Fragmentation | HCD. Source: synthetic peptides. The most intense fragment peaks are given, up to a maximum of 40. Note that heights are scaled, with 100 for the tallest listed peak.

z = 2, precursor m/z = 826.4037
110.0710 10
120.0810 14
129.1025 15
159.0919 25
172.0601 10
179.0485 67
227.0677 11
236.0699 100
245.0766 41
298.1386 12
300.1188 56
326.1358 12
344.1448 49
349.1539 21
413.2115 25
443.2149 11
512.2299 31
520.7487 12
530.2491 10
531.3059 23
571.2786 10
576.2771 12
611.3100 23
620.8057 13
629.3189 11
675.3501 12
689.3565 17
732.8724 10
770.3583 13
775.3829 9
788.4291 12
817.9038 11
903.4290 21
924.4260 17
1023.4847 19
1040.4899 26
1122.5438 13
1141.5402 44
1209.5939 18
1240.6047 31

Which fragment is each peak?
imm W	159.09
y1	179.05
b2-H2O	227.07
y2	236.07
b2	245.08
b3-H2O	326.14
b3	344.14
y3	349.15
b4	443.21
b5-H2O	512.23
b5	530.25
b6-H2O	611.31
b6	629.32
y8	924.43
y9	1023.48
y11	1209.59

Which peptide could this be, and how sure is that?
EDVVSVVKSSSWIGC(cam)
Estimated confidence: very high

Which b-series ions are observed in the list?
b2, b3, b4, b5 and b6.

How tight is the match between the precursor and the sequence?
The error is +0.3 ppm relative to the theoretical m/z of 826.4034.